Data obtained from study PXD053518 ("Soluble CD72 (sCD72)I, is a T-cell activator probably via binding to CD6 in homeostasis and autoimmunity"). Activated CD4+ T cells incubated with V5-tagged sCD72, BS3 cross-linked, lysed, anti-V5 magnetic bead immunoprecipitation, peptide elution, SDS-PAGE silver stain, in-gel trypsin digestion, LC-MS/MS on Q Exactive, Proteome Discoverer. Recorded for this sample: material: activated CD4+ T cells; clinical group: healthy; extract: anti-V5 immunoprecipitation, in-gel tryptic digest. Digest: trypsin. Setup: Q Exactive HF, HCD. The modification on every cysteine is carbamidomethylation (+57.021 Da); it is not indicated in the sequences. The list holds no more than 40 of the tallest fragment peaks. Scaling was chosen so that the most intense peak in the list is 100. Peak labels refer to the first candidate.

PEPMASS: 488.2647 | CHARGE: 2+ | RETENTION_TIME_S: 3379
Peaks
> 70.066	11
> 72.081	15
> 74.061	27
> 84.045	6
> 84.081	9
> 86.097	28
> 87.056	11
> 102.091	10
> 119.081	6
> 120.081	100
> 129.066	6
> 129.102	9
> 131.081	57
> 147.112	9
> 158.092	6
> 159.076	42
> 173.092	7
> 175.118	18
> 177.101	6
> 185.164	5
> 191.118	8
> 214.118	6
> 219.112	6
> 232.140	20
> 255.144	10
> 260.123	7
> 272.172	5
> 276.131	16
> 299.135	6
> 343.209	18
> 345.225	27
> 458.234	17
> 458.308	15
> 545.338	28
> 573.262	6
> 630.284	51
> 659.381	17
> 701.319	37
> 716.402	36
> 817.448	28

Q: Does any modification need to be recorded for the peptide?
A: No modification to report.

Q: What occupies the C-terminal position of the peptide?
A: It is arginine (R).

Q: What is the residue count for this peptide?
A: Peptide length = 10 residues.

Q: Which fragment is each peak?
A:
  74.061 T immonium
  86.097 L/I immonium
  87.056 N immonium
  131.081 a2
  158.092 y1-NH3
  159.076 b2
  173.092 int AT
  175.118 y1
  232.140 y2
  260.123 b3
  299.135 b4-H2O
  345.225 y3
  458.308 y4
  545.338 y5
  659.381 y6
  716.402 y7
  817.448 y8

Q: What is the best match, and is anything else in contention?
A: SATGNSILGR
Estimated probability: 0.99

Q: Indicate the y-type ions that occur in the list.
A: y1, y2, y3, y4, y5, y6, y7 and y8.

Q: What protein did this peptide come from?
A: GTPase IMAP family member 4 (GIMAP4, Q9NUV9), residues 44 to 53 (other genes whose proteins hold it: 1).